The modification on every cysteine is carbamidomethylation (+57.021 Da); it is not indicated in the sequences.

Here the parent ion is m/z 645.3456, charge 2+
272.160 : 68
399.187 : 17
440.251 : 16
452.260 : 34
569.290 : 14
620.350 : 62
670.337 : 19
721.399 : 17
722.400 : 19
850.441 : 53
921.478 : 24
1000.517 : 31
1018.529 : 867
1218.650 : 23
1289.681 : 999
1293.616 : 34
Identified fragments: 452.260 -> y4, 620.350 -> y6 +PA, 721.399 -> y7 +T, 850.441 -> y8 +E, 921.478 -> y9 +A, 1018.529 -> y10 +P, 1218.650 -> y11 +K(+72.02), 272.160 -> b2 +AK(+72.02), 440.251 -> b4 +PA, 569.290 -> b5 +E, 670.337 -> b6 +T, 1000.517 -> y10-H2O, 1289.681 -> prec, 399.187 -> internal PAET
Top candidate: AK(+72.02)PAETPAPAHK
Match confidence: 0.90
Also possible: nothing close
Modified residues: lactylation on K2
Chemical formula: C57H92N16O18
Precursor error: -0.7 ppm
Share of listed intensity explained: 98%
Bonds covered: 7 of 11
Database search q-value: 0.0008
Organism: Mus musculus
Neutral mass: 1288.677 Da
Residues the ladder does not order: P7-A8, P9-K12

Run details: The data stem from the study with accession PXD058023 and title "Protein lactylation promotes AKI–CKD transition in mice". The sample originates from Mus musculus. The sample: material: kidney. Digestion of the proteins employed trypsin. Acquisition instrument: timsTOF Pro. The peak lists were processed by MaxQuant, which moves fragments of known charge to their 1+ m/z.